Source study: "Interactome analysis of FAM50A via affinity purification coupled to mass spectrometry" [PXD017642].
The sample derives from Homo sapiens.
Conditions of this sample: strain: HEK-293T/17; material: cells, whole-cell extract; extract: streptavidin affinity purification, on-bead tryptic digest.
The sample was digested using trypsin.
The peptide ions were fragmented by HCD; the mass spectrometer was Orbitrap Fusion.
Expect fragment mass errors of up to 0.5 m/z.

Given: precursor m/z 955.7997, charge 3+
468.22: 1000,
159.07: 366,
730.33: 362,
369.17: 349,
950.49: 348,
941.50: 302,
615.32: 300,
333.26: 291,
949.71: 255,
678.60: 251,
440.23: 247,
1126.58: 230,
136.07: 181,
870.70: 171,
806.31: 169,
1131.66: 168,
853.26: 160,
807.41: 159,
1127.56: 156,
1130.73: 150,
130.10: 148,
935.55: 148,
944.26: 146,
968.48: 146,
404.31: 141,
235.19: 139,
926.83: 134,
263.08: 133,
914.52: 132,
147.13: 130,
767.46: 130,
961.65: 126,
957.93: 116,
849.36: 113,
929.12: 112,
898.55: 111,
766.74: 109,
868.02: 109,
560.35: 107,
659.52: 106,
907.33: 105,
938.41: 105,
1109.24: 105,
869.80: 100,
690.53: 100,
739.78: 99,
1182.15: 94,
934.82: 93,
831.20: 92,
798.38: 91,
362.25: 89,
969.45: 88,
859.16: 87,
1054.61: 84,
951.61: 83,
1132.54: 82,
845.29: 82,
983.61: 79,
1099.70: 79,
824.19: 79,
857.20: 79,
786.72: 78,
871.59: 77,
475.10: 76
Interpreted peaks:
* 147.13 = y1
* 333.26 = y2
* 404.31 = y3
* 870.70 = y17++
* 949.71 = y19++
* 263.08 = b2
* 690.53 = b6
* 968.48 = b8
* 1126.58 = b10
* 766.74 = b14++
* 1131.66 = b22++
* 1182.15 = b23++
* 130.10 = y1-NH3
* 235.19 = a2
* 136.07 = imm(Y)
* 159.07 = imm(W)
* 969.45 = b8 M+1
* 1127.56 = b10 M+1
Shortlist: {"YVLTGRYDSAPATDGSGTALGWTVAWK and a sodium ion in place of a proton (+21.982 Da), position not fixed by the fragments": "90%"}
From protein: Streptavidin (P22629); Taxon: Streptomyces avidinii; Precursor neutral mass: 2864.377 Da